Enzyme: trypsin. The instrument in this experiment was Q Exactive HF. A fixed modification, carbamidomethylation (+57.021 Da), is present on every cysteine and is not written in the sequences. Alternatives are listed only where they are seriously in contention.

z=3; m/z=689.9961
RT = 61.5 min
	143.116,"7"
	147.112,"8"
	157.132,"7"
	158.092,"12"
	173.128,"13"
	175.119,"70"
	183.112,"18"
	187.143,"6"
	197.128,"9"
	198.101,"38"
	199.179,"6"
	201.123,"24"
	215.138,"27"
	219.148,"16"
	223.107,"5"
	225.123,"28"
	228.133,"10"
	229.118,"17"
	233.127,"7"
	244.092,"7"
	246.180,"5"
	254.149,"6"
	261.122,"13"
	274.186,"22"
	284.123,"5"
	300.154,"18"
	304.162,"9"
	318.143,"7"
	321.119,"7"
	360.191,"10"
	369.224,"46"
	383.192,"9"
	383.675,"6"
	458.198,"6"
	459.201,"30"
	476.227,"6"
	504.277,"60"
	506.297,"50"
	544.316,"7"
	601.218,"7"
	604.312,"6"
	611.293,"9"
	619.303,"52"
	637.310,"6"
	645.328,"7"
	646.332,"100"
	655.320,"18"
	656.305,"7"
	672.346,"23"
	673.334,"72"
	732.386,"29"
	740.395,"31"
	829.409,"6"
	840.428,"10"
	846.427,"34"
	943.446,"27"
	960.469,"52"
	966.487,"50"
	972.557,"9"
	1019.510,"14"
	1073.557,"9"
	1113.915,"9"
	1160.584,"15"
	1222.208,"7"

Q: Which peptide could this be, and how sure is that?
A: LNEDTSTFSLNNLDTEVR, probability 99%

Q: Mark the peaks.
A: 158.092: y1-NH3, 175.119: y1, 228.133: b2, 274.186: y2, 504.277: y4, 619.303: y5, 645.328: y11-H2O 2+, 732.386: y6, 829.409: y7-NH3, 846.427: y7, 943.446: y8-NH3, 960.469: y8, 1073.557: y9, 1160.584: y10

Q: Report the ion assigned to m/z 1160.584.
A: The peak at m/z 1160.584 is y10: the last 10 residues (SLNNLDTEVR), charge 1+.